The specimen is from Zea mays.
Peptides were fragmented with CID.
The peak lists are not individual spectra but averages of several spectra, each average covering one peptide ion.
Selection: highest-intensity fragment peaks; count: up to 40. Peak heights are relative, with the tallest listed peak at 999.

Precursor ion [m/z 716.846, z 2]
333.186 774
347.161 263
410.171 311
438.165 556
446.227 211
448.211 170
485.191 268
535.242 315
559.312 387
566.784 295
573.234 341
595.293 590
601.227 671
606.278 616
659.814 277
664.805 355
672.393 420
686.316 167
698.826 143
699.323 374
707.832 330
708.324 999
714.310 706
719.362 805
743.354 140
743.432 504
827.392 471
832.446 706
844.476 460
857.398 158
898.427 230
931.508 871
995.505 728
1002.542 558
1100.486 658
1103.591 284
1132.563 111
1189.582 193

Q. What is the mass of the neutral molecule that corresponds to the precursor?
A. 1431.677 Da, from (m/z − 1.00728) × 2.

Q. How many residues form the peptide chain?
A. Peptide length = 12 residues.

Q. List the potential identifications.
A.
1. NEGHYIIASDWK	99%

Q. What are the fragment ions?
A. 708.32: precursor-NH3²⁺, 719.36: y6, 333.19: y2, 995.51: y8, 714.31: b6, 832.45: y7, 601.23: b5, 1100.49: b10, 606.28: y5, 595.29: y10²⁺, 438.17: b4, 827.39: b7, 573.23: a5, 707.83: precursor-H2O²⁺, 535.24: y4, 410.17: a4, 566.78: y9²⁺, 659.81: y11²⁺, 898.43: b8, 1189.58: y10, 448.21: y3, 686.32: a6, 1132.56: y9

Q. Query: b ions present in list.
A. b4, b5, b6, b7, b8 and b10.